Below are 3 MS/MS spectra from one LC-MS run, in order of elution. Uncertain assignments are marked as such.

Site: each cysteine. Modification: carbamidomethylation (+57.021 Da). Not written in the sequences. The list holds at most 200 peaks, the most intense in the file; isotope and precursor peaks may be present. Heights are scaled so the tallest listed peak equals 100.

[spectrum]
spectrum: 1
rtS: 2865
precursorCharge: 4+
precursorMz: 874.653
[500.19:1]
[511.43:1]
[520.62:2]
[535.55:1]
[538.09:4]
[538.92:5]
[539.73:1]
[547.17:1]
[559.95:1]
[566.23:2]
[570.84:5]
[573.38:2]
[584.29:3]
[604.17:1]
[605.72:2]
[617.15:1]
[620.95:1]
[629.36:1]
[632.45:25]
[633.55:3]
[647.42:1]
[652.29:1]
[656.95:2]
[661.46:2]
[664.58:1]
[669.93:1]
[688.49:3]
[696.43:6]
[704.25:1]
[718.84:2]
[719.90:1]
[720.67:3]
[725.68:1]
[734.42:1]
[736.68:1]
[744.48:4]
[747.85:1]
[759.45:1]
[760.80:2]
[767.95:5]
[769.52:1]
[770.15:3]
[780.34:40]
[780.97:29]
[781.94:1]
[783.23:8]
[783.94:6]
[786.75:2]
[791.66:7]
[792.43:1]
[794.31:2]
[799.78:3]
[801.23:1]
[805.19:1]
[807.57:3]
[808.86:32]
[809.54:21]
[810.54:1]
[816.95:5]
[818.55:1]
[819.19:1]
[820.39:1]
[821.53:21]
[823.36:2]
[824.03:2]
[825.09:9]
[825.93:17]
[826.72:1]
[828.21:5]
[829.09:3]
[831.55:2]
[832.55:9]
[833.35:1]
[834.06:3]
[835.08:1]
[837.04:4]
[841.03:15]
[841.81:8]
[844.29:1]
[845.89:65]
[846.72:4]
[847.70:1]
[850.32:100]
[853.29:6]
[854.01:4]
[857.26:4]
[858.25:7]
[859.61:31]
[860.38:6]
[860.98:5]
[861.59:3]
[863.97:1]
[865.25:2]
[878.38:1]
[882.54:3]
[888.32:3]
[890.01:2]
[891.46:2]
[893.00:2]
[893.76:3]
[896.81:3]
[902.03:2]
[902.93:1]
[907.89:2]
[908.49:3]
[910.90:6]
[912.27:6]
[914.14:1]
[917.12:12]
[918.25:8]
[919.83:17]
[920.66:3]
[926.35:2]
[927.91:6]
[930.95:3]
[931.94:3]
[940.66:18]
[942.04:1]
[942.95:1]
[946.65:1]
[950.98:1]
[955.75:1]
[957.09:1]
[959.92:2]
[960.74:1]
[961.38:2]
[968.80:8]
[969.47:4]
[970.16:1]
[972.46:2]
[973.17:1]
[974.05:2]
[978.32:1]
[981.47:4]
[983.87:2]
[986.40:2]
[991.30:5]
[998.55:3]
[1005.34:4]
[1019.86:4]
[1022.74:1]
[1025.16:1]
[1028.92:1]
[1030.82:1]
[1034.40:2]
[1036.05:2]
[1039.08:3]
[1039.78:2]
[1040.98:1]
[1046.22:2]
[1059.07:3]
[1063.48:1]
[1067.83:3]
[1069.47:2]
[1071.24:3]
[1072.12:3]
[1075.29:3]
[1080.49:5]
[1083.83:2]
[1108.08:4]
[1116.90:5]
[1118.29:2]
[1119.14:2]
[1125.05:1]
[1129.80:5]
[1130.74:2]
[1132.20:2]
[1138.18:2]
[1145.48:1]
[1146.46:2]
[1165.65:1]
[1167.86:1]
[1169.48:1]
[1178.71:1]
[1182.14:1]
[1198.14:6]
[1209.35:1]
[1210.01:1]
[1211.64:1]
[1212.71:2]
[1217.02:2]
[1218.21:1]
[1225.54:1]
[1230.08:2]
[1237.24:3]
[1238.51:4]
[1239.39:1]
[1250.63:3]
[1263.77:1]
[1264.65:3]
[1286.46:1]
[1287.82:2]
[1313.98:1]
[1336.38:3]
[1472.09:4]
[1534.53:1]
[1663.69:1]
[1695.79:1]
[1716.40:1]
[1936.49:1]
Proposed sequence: FPVREDLS(ph)DVT(ph)DEDTGPAQPPPPSKLPGAFR [99%]
Peaks accounted for:
* 632.45 = y12(2+)
* 661.46 = b11-H3PO4(2+)
* 718.84 = b12-H3PO4(2+)
* 744.48 = b6
* 780.34 = y15(2+)
* 783.23 = b13-H3PO4(2+)
* 808.86 = y16(2+)
* 825.09 = y23(3+)
* 832.55 = b13(2+)
* 841.03 = b14-H3PO4(2+)
* 850.32 = precursor-H3PO4(4+)
* 859.61 = y17(2+)
* 891.46 = b15-H3PO4(2+)
* 917.12 = y18(2+)
* 919.83 = b16-H3PO4(2+)
* 940.66 = b15(2+)
* 981.47 = y19(2+)
* 1039.08 = y20(2+)
* 1069.47 = y10
* 1238.51 = b10
* 1239.39 = b10 isotope

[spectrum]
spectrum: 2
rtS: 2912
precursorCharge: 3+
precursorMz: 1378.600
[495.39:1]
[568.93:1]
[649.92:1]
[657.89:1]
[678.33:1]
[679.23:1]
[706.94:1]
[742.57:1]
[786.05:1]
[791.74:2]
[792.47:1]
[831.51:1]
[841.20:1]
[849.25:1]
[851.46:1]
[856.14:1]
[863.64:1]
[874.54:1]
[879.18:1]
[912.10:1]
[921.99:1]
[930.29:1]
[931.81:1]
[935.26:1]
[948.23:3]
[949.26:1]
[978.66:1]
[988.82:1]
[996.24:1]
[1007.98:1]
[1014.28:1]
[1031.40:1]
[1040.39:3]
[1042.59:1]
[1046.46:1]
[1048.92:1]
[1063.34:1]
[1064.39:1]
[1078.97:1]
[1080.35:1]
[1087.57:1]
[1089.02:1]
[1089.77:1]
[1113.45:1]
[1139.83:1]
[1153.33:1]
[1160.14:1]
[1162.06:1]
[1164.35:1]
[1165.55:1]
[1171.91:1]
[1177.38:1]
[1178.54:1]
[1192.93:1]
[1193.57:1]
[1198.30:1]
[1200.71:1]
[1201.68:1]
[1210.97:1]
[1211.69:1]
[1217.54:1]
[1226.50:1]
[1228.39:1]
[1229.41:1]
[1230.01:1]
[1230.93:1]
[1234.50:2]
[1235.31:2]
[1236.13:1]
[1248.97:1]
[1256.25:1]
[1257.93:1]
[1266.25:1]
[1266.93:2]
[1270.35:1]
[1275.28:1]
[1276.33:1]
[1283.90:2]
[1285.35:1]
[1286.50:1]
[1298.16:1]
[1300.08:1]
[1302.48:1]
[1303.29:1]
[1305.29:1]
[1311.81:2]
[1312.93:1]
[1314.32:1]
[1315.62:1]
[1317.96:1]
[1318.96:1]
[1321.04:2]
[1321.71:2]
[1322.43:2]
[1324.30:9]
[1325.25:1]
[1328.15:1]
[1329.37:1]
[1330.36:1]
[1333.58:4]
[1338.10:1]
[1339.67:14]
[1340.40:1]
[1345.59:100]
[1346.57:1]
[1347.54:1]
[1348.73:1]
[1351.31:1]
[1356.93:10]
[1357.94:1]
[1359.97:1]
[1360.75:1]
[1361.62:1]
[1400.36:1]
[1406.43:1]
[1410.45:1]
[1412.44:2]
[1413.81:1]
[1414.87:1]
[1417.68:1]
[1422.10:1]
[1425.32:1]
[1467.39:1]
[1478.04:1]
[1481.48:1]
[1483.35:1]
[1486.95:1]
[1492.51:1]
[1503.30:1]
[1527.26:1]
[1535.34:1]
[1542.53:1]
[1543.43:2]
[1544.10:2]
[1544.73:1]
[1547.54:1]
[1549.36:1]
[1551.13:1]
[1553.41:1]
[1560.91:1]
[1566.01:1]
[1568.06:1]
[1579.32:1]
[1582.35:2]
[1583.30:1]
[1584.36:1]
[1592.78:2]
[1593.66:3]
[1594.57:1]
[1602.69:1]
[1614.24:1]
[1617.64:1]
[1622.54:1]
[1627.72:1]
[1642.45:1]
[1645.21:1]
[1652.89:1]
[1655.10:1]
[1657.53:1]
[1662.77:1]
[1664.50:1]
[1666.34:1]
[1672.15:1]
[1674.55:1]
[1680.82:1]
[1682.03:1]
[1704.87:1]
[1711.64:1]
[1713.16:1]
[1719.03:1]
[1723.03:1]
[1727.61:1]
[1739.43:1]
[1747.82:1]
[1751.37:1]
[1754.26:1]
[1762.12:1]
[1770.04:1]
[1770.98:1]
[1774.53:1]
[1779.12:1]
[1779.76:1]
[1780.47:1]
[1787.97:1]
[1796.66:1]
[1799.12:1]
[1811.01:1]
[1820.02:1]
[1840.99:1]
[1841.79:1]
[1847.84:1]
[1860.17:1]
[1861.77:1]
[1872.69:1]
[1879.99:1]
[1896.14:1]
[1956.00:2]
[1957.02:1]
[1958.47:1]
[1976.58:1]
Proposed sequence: not identified

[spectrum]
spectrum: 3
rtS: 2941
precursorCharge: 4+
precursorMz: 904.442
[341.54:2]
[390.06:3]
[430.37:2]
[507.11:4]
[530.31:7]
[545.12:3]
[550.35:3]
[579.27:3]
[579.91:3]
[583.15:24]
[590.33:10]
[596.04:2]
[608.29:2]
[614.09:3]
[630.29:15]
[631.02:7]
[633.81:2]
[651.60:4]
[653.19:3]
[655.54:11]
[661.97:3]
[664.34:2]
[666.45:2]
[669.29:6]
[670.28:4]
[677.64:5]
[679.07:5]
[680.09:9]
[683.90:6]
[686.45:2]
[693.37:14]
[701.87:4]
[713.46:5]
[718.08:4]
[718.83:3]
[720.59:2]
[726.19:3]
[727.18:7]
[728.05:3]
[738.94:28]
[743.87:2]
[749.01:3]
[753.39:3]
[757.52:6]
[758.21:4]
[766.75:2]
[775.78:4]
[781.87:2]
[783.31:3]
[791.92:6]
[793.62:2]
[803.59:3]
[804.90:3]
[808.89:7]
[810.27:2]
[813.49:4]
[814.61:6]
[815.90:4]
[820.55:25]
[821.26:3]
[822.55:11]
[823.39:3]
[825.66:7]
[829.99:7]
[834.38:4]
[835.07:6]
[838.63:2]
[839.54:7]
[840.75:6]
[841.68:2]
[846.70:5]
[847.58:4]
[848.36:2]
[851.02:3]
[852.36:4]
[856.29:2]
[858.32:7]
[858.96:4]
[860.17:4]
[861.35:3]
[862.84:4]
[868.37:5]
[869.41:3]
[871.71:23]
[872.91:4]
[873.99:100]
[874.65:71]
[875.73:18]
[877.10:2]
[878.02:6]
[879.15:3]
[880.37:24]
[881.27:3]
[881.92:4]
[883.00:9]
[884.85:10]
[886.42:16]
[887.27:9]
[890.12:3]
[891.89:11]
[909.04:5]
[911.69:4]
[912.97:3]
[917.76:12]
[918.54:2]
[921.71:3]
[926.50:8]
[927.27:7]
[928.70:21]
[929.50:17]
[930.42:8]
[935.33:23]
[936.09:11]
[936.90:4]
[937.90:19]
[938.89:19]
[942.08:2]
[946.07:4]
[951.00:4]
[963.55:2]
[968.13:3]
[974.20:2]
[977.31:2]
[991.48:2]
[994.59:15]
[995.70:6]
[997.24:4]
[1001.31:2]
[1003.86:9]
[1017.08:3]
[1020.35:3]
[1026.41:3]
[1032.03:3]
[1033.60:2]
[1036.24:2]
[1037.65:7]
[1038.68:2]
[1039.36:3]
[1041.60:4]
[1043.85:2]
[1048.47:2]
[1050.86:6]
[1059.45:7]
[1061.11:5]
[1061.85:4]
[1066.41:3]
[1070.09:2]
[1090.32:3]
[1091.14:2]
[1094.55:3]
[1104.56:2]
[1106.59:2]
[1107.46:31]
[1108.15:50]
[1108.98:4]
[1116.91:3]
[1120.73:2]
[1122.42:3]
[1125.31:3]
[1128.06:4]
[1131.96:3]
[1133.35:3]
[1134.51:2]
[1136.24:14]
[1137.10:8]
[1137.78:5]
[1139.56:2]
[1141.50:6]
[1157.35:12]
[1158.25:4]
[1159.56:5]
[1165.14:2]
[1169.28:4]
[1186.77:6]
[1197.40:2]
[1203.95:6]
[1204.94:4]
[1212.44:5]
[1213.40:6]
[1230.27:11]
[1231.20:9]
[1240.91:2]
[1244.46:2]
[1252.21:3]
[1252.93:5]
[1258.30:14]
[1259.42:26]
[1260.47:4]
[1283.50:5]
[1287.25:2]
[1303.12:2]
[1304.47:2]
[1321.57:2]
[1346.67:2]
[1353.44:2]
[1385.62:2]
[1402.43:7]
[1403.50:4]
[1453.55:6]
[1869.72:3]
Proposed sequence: no peptide assigned

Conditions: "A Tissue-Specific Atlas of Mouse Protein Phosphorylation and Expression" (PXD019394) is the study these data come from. Sample species: Mus musculus. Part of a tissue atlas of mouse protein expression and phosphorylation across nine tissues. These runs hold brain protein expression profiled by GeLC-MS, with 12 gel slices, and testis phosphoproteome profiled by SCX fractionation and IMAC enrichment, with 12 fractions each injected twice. Experimental condition: run type: fraction series; material: testis; extract: phosphopeptides, SCX-IMAC enrichment; fraction: 9. The peptides come from proteins digested with trypsin. Instrument: LTQ Orbitrap (fragmentation by CID). Fragment m/z values are accurate only to about 0.5.